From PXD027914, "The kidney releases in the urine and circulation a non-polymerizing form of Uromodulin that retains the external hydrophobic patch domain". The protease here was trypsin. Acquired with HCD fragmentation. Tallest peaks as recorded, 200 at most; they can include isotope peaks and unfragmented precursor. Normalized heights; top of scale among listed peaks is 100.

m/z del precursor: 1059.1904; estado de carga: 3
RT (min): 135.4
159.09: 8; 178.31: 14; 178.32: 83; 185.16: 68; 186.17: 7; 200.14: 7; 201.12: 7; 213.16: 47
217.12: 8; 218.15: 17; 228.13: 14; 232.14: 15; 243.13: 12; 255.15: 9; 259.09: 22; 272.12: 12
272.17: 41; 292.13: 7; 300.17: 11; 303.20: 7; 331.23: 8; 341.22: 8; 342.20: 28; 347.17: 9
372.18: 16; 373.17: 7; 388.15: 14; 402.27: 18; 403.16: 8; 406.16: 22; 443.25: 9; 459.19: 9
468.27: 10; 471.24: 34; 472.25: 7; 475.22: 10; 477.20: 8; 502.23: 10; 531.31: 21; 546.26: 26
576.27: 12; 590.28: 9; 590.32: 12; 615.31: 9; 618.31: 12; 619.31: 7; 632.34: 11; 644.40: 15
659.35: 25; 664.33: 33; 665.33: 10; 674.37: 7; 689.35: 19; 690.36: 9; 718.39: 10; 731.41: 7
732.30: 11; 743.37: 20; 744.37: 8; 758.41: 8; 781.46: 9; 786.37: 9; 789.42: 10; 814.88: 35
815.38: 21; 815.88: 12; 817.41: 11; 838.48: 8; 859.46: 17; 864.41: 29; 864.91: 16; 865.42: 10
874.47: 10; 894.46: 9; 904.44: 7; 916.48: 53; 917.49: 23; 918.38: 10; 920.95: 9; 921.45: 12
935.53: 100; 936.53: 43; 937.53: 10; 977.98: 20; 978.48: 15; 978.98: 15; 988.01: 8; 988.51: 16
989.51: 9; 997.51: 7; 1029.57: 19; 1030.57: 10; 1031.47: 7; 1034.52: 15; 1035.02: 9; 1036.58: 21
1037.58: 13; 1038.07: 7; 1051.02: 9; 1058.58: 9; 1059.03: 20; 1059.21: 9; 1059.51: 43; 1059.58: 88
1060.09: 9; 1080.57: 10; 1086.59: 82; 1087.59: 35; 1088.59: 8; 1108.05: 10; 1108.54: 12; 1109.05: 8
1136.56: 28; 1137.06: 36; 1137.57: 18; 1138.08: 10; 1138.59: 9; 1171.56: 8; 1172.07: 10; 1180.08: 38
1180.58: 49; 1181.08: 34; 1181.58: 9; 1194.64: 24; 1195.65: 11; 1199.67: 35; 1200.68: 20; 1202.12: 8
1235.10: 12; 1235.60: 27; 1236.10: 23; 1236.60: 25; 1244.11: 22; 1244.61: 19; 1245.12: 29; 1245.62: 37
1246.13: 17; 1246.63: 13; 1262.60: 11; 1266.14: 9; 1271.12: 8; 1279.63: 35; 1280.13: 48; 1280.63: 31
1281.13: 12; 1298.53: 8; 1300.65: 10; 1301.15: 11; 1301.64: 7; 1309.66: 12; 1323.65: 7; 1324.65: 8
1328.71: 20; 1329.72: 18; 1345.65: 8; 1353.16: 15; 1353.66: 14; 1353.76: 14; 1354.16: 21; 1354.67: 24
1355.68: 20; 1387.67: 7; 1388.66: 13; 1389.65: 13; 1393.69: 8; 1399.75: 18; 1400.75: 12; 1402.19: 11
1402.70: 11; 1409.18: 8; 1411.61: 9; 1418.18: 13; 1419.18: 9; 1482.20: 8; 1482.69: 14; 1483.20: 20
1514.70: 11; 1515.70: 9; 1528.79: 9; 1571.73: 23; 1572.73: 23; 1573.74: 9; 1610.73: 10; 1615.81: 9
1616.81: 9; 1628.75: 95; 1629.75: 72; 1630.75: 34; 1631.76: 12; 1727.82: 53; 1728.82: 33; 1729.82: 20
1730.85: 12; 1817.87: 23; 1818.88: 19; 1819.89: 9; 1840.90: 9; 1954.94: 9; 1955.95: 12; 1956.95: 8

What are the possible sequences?
VIEEFAQSGFLNIVGGC[+57.0215]C[+57.0215]GTTPGHIEAIAK
ID confidence: 99%
Other contenders: none close

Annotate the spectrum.
218.15 = y2, 331.23 = y3, 402.27 = y4, 531.31 = y5, 644.40 = y6, 781.46 = y7, 838.48 = y8, 935.53 = y9, 468.27 = y9++, 1036.58 = y10, 1194.64 = y12, 1514.70 = y14, 1571.73 = y15, 786.37 = y15++, 1628.75 = y16, 814.88 = y16++, 1727.82 = y17, 864.41 = y17++, 1840.90 = y18, 920.95 = y18++, 1954.94 = y19, 977.98 = y19++, 1034.52 = y20++, 1108.05 = y21++, 1136.56 = y22++, 1180.08 = y23++, 1244.11 = y24++, 1279.63 = y25++, 1353.16 = y26++, 1482.20 = y28++, 213.16 = b2, 342.20 = b3, 471.24 = b4, 618.31 = b5, 689.35 = b6, 817.41 = b7, 904.44 = b8, 1108.54 = b10, 200.14 = y2-H2O, 201.12 = y2-NH3, 1610.73 = y16-H2O, 1171.56 = y23-NH3++, 1235.10 = y24-H2O++, 1235.60 = y24-NH3++, 1271.12 = y25-NH3++, 1409.18 = y27-NH3++, 185.16 = a2, 443.25 = a4, 590.32 = a5, 228.13 = LN internal, 243.13 = IE internal, 259.09 = EE internal, 292.13 = SGF internal, 341.22 = LNI internal, 347.17 = FAQ internal, 372.18 = IEE internal, 388.15 = EEF-H2O internal, 406.16 = EEF internal, 477.20 = EEFA internal, 186.17 = a2 iso1, 472.25 = b4 iso1, 619.31 = b5 iso1, 690.36 = b6 iso1, 815.38 = y16++ iso1, 815.88 = y16++ iso2, 864.91 = y17++ iso1, 865.42 = y17++ iso2, 921.45 = y18++ iso1, 936.53 = y9 iso1, 937.53 = y9 iso2, 978.48 = y19++ iso1, 978.98 = y19++ iso2, 1035.02 = y20++ iso1, 1037.58 = y10 iso1, 1137.06 = y22++ iso1, 1137.57 = y22++ iso2, 1172.07 = y23-NH3++ iso1, 1180.58 = y23++ iso1, 1181.08 = y23++ iso2, 1181.58 = y23++ iso3, 1195.65 = y12 iso1, 1236.10 = y24-NH3++ iso1, 1236.60 = y24-NH3++ iso2, 1244.61 = y24++ iso1, 1280.13 = y25++ iso1, 1280.63 = y25++ iso2, 1281.13 = y25++ iso3, 1353.66 = y26++ iso1, 1354.16 = y26++ iso2, 1354.67 = y26++ iso3, 1482.69 = y28++ iso1, 1483.20 = y28++ iso2, 1515.70 = y14 iso1, 1572.73 = y15 iso1, 1573.74 = y15 iso2, 1629.75 = y16 iso1, 1630.75 = y16 iso2, 1631.76 = y16 iso3, 1728.82 = y17 iso1, 1729.82 = y17 iso2, 1955.95 = y19 iso1, 1956.95 = y19 iso2